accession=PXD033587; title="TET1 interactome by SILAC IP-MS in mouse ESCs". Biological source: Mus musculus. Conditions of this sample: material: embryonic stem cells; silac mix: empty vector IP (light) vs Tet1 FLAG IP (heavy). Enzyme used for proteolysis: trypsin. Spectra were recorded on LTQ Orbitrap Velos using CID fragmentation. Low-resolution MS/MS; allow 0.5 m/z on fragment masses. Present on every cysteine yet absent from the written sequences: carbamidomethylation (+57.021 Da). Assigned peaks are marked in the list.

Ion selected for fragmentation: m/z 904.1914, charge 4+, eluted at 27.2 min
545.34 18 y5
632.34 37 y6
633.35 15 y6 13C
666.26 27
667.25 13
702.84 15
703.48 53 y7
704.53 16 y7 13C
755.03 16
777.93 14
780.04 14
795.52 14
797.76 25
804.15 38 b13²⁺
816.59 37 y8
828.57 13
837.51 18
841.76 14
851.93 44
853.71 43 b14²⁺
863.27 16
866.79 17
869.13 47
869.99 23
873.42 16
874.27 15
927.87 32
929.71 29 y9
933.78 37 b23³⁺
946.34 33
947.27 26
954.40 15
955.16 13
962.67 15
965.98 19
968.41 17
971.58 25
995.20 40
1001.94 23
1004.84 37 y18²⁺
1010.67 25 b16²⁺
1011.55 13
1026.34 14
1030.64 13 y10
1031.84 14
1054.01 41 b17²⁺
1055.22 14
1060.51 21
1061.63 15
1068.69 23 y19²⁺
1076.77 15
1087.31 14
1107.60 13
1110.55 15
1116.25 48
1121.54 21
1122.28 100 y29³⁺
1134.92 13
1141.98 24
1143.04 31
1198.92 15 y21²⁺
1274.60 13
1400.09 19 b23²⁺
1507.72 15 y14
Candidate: LHSFESHK[Label:13C(6)15N(2)]DEIFQVQWSPHNETILASSGTDR[Label:13C(6)15N(4)] (0.90)
Modifications: a heavy SILAC label on K8 and a heavy SILAC label on R31; Calculated monoisotopic mass: 3612.7352 Da; Mass error: +0.3 ppm; Backbone bonds with an ion: 13 of 30; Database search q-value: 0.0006; Protein match: Histone-binding protein RBBP4 (Rbbp4, Q60972); Residues: 310-340; Species: Mus musculus; Precursor neutral mass: 3612.736 Da; Order taken from the database: L1-H2, S3-E10, I11-F12, Q15-W16, P18-E21, S27-R31